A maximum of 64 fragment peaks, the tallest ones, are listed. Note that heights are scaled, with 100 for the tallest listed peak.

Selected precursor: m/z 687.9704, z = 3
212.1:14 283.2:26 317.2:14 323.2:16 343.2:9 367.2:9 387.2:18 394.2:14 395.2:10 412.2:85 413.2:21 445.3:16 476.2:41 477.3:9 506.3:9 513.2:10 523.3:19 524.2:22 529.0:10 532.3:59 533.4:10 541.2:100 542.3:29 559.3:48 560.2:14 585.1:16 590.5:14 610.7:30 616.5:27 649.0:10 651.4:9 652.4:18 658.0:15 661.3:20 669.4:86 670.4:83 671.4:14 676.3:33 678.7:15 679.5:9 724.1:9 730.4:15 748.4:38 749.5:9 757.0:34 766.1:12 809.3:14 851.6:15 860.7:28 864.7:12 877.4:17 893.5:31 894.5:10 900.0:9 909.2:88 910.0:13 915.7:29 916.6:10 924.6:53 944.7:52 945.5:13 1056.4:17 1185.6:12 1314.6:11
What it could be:
1. TIQSGENYYEESESQAAR: 0.99
Mods: none
Chemical formula: C85H128N24O36
Theoretical neutral mass: 2060.8923 Da
Residues whose order the peaks leave open: T1-I2, S4-E6
Fragment assignments:
ion	m/z
y3	317.2
b3	343.2
b4-H2O	412.2
y4	445.3
b9(2+)	529.0
y5	532.3
y5 iso1	533.4
b6	616.5
b11-H2O(2+)	649.0
b11(2+) or y11-H2O(2+)	658.0
y6	661.3
y12(2+)	724.1
b7	730.4
y7	748.4
y7 iso1	749.5
b13-H2O(2+)	757.0
b13(2+)	766.1
b14(2+)	809.3
y15(2+)	860.7
y8	877.4
b8	893.5
b8 iso1	894.5
b16-H2O(2+)	900.0
b16(2+)	909.2
y16(2+)	924.6
b17(2+)	944.7
b9	1056.4
b10	1185.6
b11	1314.6

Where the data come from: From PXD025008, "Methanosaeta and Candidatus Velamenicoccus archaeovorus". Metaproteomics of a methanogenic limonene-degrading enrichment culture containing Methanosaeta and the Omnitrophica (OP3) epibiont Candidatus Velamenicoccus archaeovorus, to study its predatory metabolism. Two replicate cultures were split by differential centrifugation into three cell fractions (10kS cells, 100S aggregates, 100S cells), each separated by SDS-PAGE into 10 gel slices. Differential ultracentrifugation (10 000 S and 100 S), protein extraction, SDS-PAGE with 10 slices per lane, in-gel trypsin digestion, C18 ZipTip cleanup, Easy-nLC II nano-HPLC with LTQ Orbitrap Velos MS/MS. Sample conditions: run type: fraction series; organism: Methanosaeta and Candidatus Velamenicoccus archaeovorus (enrichment culture); material: cells; medium: methanogenic medium with limonene as carbon source; fraction: gel slice 10. Enzymatic digestion was performed using trypsin. Fragmentation by CID; spectra measured on LTQ Orbitrap Velos. The fragment scans are low resolution (about ±0.5 m/z).